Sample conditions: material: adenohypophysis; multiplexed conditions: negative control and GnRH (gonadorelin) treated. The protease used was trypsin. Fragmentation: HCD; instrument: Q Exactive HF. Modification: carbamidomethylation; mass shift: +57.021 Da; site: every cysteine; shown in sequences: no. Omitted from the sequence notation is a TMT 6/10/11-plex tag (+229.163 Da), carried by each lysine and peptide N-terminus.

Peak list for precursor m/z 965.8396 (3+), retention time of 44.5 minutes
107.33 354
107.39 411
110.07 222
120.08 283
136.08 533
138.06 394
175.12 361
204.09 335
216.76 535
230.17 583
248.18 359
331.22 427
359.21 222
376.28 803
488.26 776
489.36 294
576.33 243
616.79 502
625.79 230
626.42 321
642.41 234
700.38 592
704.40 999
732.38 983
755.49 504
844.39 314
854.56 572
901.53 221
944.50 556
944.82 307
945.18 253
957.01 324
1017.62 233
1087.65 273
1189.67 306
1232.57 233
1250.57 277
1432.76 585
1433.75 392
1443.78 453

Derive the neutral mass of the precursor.
In daltons, 2894.497, from (m/z − 1.00728) × 3.

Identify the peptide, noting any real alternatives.
  TPTLIVYGDQDPM[+15.9949]GSSSFQHLK (99%)

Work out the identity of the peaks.
imm. H (110.07), imm. F (120.08), imm. Y (136.08), cleaved tag (230.17), b1 (331.22), y1 (376.28), y2 (489.36), y3 (626.42), b4 (642.41), y11-CH4SO 2+ (700.38), y11 2+ (732.38), b5 (755.49), b6 (854.56), precursor-CH4SO 3+ (944.50), b7 (1017.62), b9 (1189.67), b11 (1432.76)

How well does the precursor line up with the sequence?
theoretical_mz=965.8369; error=+2.8 ppm.

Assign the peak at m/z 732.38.
For m/z 732.38, the assignment is y11 2+: the last 11 residues (PMGSSSFQHLK), charge 2+.

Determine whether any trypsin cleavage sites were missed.
Missed sites: 0.

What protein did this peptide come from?
Putative protein-lysine deacylase ABHD14B (Abhd14b, Q6DGG1), residues 152 to 173 (other genes whose proteins hold it: 1).